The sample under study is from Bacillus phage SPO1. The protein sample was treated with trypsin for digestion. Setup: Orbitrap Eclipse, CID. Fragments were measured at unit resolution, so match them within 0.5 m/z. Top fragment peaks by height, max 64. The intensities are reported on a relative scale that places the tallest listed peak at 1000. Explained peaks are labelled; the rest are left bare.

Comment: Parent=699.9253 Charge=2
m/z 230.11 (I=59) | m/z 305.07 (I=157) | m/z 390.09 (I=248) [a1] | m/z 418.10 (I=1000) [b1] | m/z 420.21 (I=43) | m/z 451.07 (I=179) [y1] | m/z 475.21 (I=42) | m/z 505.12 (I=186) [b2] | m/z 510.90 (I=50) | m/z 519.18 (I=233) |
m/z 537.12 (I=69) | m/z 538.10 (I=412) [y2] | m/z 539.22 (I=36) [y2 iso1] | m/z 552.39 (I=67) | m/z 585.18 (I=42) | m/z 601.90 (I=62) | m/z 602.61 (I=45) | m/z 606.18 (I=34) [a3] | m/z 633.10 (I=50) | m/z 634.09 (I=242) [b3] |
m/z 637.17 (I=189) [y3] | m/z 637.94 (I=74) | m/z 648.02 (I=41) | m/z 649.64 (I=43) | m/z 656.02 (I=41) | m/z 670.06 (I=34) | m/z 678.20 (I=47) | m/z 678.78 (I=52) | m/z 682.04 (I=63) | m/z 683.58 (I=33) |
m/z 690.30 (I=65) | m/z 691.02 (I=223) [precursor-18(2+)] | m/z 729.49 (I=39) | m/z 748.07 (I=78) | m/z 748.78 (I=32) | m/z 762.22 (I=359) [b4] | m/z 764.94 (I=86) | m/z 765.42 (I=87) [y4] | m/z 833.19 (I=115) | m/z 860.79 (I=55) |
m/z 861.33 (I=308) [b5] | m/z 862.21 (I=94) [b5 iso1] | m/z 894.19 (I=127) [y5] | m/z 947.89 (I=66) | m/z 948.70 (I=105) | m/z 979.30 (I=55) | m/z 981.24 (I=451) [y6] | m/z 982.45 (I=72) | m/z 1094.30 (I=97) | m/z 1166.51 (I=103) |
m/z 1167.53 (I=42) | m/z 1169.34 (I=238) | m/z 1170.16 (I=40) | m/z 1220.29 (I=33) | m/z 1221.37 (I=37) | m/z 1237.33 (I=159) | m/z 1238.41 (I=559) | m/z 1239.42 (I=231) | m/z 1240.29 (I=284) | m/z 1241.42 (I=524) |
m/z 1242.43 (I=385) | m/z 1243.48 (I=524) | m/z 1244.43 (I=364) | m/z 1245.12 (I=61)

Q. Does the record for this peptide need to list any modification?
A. Modified: yes (a TMTpro tag on the N-terminus and a TMTpro tag on K7).

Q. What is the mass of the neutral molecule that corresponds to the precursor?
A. The expression (m/z − 1.00728) × 2 evaluates to 1397.836 Da.

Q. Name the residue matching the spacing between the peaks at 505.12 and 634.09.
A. A residue mass of 129.04, that of glutamate (E), matches the observed gap of 128.97.

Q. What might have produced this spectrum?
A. (tmtpro)-LSEQVSK(tmtpro) [firm, 99%]

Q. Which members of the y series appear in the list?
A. y1, y2, y3, y4, y5 and y6.

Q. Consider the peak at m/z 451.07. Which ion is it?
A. The peak at m/z 451.07 is the ion y1, which here means the last residue (K), charge 1+.

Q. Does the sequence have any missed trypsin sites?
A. Count: 0.